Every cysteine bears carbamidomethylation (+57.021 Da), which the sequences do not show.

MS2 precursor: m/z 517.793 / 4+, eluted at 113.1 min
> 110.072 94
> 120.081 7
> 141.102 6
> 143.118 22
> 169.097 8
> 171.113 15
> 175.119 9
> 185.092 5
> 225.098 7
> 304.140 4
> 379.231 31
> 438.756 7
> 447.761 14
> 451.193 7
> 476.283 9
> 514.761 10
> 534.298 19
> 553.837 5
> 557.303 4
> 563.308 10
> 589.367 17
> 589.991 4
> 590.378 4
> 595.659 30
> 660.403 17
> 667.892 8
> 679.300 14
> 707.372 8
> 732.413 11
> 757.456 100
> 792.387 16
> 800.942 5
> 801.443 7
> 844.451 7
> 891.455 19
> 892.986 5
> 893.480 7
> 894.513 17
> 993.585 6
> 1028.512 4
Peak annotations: 175.119 [y(1)+], 476.283 [y(4)+], 589.367 [y(5)+], 660.403 [y(6)+], 757.456 [y(7)+], 379.231 [y(7)++], 894.513 [y(8)+], 447.761 [y(8)++], 993.585 [y(9)+], 553.837 [y(10)++], 667.892 [y(12)++], 732.413 [y(13)++], 800.942 [y(14)++], 534.298 [y(14)+++], 844.451 [y(15)++], 563.308 [y(15)+++], 892.986 [y(16)++], 595.659 [y(16)+++], 171.113 [b(2)+], 438.756 [y(8)-H2O++], 143.118 [a(2)+], 141.102 [int PA-CO], 169.097 [int PA], 185.092 [int PS], 225.098 [int SH], 451.193 [int PSHE], 679.300 [int PSHELD], 110.072 [imm H], 801.443 [y(14)++ isotope], 893.480 [y(16)++ isotope]
Sequences that fit:
* LGIPSHELDIVHPALTTVR 0.99
Modified residues: none; Formula: C93H154N26O27; Bonds covered: 14 of 18; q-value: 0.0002; Taxon: Aedes aegypti; Precursor neutral mass: 2067.143 Da; Stretches of unproven order: L1-G2, L8-D9, T16-V18

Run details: The analysed material came from Aedes aegypti aegypti. Aedes aegypti females were injected with dsRNA against eggshell organizing factor 1 (EOF1) or a firefly luciferase control, then blood fed. Eggshells from mature follicles were isolated and their proteins compared by proteomics to find proteins changed by EOF1 knockdown. Sample details: material: eggshell from mature ovarian follicles; extract: 6 M guanidine hydrochloride extraction, gel band; time: 4 days after blood meal. Protease used: trypsin. Acquisition instrument: Q Exactive Plus.